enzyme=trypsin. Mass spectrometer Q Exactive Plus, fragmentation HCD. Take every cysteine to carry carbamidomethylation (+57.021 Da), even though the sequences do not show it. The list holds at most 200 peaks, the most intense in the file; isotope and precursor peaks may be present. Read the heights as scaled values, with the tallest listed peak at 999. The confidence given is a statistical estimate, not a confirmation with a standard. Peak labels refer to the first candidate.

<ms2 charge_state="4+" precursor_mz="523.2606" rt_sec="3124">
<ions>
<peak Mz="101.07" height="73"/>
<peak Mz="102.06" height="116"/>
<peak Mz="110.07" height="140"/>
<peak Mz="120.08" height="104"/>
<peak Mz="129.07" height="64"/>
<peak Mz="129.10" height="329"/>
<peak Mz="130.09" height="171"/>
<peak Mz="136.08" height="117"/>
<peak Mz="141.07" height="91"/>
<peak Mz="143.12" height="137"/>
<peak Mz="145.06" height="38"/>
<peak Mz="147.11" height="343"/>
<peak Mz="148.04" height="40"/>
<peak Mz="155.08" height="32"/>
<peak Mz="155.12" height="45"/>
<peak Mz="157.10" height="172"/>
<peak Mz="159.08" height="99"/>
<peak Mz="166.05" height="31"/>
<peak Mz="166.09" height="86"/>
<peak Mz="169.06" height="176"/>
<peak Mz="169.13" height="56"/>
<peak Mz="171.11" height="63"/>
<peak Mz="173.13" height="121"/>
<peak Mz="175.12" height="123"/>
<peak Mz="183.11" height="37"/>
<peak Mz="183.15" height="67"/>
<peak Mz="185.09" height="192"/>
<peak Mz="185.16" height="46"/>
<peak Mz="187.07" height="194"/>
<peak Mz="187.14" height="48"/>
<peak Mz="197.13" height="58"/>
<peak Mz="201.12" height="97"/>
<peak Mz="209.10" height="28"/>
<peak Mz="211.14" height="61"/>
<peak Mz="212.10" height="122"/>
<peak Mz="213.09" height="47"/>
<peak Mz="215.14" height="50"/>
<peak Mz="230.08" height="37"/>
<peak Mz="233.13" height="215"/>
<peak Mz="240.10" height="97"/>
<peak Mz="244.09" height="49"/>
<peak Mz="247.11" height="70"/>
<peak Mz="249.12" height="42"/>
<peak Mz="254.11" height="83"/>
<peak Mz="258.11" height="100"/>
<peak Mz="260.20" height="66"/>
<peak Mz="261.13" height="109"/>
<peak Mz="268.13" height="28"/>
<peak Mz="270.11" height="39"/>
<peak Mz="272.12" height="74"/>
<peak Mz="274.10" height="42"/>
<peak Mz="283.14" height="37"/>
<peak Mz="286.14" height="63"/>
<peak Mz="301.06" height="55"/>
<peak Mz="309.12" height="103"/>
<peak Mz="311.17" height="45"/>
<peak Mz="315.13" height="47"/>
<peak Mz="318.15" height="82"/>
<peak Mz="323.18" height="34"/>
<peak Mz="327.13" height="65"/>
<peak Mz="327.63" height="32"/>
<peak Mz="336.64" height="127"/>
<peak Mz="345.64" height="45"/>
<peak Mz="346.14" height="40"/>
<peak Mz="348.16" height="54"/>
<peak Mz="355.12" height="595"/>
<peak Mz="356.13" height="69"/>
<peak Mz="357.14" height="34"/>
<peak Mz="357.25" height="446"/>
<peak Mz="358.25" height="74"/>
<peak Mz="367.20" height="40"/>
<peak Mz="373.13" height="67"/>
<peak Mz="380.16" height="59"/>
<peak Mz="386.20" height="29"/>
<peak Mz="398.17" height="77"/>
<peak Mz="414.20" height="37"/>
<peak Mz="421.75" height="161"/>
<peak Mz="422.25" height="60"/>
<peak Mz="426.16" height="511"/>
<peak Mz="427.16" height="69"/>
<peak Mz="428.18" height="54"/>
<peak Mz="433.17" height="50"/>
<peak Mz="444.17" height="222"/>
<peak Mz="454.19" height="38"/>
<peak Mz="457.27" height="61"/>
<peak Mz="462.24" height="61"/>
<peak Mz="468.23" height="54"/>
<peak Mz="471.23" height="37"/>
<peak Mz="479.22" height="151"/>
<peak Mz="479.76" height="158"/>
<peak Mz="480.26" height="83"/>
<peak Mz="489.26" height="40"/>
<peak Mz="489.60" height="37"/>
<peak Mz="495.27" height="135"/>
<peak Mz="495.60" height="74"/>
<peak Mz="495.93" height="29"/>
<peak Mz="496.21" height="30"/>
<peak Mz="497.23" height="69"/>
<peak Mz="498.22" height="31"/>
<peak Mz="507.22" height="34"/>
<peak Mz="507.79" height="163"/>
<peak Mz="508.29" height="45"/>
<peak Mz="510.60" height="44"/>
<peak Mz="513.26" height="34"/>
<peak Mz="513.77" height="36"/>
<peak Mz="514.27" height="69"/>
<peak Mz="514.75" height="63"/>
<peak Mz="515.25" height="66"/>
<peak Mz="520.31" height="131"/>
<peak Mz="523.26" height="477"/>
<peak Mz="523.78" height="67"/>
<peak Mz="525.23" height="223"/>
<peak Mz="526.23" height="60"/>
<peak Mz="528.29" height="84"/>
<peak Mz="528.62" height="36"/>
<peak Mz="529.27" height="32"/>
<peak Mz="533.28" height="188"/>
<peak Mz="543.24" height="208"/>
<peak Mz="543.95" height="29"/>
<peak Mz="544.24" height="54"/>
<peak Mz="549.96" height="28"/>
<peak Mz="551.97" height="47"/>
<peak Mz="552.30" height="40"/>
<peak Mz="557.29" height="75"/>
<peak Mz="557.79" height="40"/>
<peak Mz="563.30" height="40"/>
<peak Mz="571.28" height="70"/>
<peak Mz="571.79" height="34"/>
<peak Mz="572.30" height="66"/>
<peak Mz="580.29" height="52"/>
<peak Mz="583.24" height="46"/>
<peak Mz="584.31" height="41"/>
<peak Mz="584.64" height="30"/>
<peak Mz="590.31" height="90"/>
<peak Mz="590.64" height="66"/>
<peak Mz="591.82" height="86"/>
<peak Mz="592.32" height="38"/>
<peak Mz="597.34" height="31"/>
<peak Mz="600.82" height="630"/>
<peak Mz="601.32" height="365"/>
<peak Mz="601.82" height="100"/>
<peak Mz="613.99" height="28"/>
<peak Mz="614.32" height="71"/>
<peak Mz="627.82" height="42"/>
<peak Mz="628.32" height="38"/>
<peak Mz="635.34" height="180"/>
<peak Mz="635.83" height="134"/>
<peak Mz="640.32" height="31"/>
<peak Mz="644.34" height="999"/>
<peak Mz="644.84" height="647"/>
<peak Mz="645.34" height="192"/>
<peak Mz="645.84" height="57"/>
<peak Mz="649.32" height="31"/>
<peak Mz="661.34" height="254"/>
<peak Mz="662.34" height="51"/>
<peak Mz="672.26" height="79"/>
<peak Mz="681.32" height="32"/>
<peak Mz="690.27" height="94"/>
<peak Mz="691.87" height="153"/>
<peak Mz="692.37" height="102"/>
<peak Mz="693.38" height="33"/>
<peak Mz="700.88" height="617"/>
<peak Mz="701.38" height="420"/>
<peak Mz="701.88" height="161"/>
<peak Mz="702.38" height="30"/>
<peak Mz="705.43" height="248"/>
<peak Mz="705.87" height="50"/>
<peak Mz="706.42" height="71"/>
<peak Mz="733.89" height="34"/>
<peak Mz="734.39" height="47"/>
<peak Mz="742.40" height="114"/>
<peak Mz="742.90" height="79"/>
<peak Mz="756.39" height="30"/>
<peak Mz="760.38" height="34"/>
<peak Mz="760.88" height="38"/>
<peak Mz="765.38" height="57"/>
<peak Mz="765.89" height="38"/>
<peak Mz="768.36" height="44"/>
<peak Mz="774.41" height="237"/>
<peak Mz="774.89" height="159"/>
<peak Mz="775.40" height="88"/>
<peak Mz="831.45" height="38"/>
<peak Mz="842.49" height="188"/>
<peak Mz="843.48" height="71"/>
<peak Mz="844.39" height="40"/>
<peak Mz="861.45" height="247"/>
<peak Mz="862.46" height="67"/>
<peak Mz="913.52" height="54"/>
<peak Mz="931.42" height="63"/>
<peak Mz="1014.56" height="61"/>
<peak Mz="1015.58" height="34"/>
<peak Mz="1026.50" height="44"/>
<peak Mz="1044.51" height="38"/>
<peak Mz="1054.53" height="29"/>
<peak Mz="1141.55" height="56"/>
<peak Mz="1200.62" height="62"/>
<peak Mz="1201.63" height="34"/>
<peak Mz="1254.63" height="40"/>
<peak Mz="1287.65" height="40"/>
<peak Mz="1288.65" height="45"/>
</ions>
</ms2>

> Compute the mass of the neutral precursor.
Applying (m/z − 1.00728) × 4 yields 2089.013 Da.

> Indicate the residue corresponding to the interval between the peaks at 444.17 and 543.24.
Gap 99.07: valine (V), residue mass 99.07.

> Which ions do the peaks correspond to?
mz,ion
101.07,internal GA-CO
102.06,a1
110.07,H immonium
129.07,internal GA
129.10,y1-H2O
130.09,y1-NH3
136.08,Y immonium
143.12,internal AV-CO
145.06,internal SG
147.11,y1
159.08,a2
169.06,b2-H2O
171.11,internal AV
173.13,internal LS-CO
183.11,internal LS-H2O
183.15,internal PL-CO
187.07,b2
201.12,internal LS
209.10,internal AH
211.14,internal PL
233.13,internal M[+15.9949]L-CO
240.10,b3-H2O
244.09,internal GAD
247.11,internal VM[+15.9949]
258.11,b3
260.20,y2
261.13,internal M[+15.9949]L
274.10,internal SGE
286.14,internal DAV
315.13,internal GADA
318.15,internal AVM[+15.9949]
323.18,internal HGK
348.16,internal M[+15.9949]LS
355.12,b4-H2O
356.13,b4-H2O iso1
357.25,y3
358.25,y3 iso1
373.13,b4
421.75,y7^2+
422.25,y7^2+ iso1
426.16,b5-H2O
427.16,b5-H2O iso1
433.17,internal DAVM[+15.9949]
444.17,b5
457.27,y8^2+
507.79,y9^2+
508.29,y9^2+ iso1
515.25,a6
520.31,y4
523.26,parent^4+
525.23,b6-H2O
526.23,b6-H2O iso1
543.24,b6
544.24,b6 iso1
563.30,y10-H2O^2+
572.30,y10^2+
591.82,y11-H2O^2+
592.32,y11-H2O^2+ iso1
600.82,y11^2+
601.32,y11^2+ iso1
601.82,y11^2+ iso2
644.34,y12^2+
644.84,y12^2+ iso1
645.34,y12^2+ iso2
645.84,y12^2+ iso3
672.26,b7-H2O
690.27,b7
691.87,y13-H2O^2+
692.37,y13-H2O^2+ iso1
700.88,y13^2+
701.38,y13^2+ iso1
701.88,y13^2+ iso2
702.38,y13^2+ iso3
705.43,y6
842.49,y7
913.52,y8
1014.56,y9

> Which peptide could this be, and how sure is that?
EGADAVM[+15.9949]LSGETAHGKYPLK (confidence 99%)

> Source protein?
Pyruvate kinase (Mp_7g00420, A0AAF6BUR0), residues 422 to 441 (shared; other genes: 1).